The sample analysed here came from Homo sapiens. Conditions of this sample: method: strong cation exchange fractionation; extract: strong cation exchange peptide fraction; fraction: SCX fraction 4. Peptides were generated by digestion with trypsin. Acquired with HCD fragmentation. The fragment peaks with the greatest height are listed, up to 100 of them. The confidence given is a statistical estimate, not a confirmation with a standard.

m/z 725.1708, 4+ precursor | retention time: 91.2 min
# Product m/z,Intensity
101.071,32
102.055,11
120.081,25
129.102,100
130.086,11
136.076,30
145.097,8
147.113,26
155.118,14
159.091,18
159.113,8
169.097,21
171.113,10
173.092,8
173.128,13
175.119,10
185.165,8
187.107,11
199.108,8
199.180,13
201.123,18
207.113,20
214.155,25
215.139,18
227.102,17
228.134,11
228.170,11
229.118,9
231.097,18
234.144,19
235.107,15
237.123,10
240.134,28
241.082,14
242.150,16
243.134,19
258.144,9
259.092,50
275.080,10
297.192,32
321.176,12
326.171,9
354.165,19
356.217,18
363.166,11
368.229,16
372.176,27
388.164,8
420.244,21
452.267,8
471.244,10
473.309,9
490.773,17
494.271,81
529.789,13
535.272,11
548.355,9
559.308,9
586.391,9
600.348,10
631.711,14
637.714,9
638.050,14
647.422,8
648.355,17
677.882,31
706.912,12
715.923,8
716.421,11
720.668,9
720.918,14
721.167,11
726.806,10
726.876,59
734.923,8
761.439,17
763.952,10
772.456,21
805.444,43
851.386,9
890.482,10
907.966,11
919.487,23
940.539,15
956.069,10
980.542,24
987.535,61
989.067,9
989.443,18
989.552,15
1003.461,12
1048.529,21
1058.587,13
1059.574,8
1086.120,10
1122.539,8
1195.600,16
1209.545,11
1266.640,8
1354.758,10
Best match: EEIVKKPPPPTTLIPAKAPEIIDVSSK - very high, 99%
Precursor error: +0.5 ppm
Species: Homo sapiens
Observed mass: 2896.654 Da
Residues whose order the peaks leave open: P10-I14, P15-K17
Interpreted peaks: [(102.055, "a(1)"), (129.102, "y(1)-H2O"), (130.086, "y(1)-NH3"), (147.113, "y(1)"), (231.097, "a(2)"), (234.144, "y(2)"), (241.082, "b(2)-H2O"), (259.092, "b(2)"), (297.192, "int PAK"), (321.176, "y(3)"), (354.165, "b(3)-H2O"), (356.217, "int EII"), (368.229, "int PAKA"), (372.176, "b(3)"), (420.244, "y(4)"), (452.267, "b(8)-H2O^2"), (471.244, "b(4)"), (494.271, "y(9)^2"), (529.789, "y(10)^2"), (535.272, "y(5)"), (637.714, "b(18)^3"), (638.050, "b(18)^3 iso1"), (648.355, "y(6)"), (677.882, "y(13)^2"), (706.912, "b(13)-H2O^2"), (720.668, "p-H2O^4"), (720.918, "p-NH3^4"), (721.167, "p-NH3^4 iso1"), (761.439, "y(7)"), (772.456, "b(14)^2"), (890.482, "y(8)"), (940.539, "y(18)^2"), (956.069, "b(18)^2"), (987.535, "y(9)"), (989.067, "y(19)^2"), (1086.120, "y(21)^2"), (1354.758, "y(13)")]